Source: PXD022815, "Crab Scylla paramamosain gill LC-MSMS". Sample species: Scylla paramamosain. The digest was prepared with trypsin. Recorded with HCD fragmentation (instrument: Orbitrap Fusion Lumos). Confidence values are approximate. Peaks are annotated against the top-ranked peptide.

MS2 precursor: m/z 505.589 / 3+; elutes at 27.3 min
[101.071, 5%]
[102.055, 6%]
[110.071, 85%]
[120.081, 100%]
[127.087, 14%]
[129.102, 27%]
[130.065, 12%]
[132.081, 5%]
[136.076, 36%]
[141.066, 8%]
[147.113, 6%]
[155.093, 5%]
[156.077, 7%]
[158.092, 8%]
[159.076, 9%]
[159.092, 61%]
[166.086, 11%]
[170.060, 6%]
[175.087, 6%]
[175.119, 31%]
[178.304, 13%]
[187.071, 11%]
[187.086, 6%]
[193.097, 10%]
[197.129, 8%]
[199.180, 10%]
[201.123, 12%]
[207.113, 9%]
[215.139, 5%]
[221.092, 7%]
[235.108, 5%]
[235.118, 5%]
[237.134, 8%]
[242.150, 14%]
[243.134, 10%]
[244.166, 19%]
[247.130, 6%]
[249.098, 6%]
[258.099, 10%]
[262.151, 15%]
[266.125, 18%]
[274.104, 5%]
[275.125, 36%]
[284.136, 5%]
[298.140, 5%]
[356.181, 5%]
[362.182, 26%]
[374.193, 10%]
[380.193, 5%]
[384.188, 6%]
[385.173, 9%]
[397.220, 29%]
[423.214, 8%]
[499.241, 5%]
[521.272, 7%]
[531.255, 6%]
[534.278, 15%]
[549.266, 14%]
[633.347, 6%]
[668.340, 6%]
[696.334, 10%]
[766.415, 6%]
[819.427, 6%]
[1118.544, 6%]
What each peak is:
397.22 → y3 +HQL
534.28 → y4 +H
633.35 → y5 +V
819.43 → y6 +W
549.27 → b5
696.33 → b6 +F
1118.54 → b9 +WVH
242.15 → y2-18
243.13 → y2-17
380.19 → y3-17
298.14 → b3-17
384.19 → b4-18
385.17 → b4-17
531.26 → b5-18
521.27 → a5
668.34 → a6
159.08 → internal GE-28
187.07 → internal GE
207.11 → internal SF-28
235.11 → internal SF
237.13 → internal VH
247.13 → internal HH-28
266.13 → internal HQ
274.10 → internal GES
275.13 → internal HH
374.19 → internal VHH
423.21 → internal WVH
101.07 → Q immonium
102.06 → E immonium
110.07 → H immonium
120.08 → F immonium
159.09 → W immonium
Putative peptide: KGESFFWVHHQL - fairly confident, 90%
Mods: none | Elemental formula: C73H99N19O17 | Monoisotopic mass: 1513.7466 Da | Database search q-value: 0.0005 | Cleavage: one end was not made by the enzyme | Stretches of unproven order: K1-F5, H10-L12